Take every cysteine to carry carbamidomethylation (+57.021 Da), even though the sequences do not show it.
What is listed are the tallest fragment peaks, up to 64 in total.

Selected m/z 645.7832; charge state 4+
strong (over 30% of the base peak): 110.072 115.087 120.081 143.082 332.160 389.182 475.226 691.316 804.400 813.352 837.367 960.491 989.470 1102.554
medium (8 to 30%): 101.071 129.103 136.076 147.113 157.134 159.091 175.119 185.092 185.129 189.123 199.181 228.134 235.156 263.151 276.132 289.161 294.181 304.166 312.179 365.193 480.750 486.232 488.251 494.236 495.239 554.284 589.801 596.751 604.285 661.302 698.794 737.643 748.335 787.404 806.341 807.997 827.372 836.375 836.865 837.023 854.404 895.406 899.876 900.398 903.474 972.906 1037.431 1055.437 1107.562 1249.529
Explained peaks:
m/z 120.08: imm(F)
m/z 115.09: a2
m/z 110.07: imm(H)
m/z 143.08: b2
m/z 475.23: y4
m/z 813.35: y21^3+
m/z 1055.44: y8
m/z 895.41: y7
m/z 175.12: y1
m/z 159.09: imm(W)
m/z 1037.43: y17^2+
m/z 748.34: y6
m/z 289.16: y2
m/z 837.02: y22^3+
m/z 972.91: y16^2+
m/z 806.34: y13^2+
m/z 661.30: y5
m/z 737.64: y18^3+
m/z 365.19: internal GGLH
m/z 596.75: y9^2+
m/z 228.13: internal GGL
m/z 698.79: y11^2+
m/z 101.07: imm(Q)
m/z 854.40: b9
m/z 1249.53: y10
Candidate sequences: {"AAGGLHEFADSQFGHCFSWGENR": "99%"}
Modified residues: only the fixed ones; Chemical formula: C113H154N34O35S; Precursor error: +0.0 ppm; Bonds covered: 17 of 22; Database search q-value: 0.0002; Observed mass: 2579.104 Da

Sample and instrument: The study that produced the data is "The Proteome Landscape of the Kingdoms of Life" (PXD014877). Conditions of this sample: organism: Gallus gallus; fraction: high-pH fraction 7. Protein digestion was performed with trypsin. How were the spectra acquired? On Q Exactive, using HCD.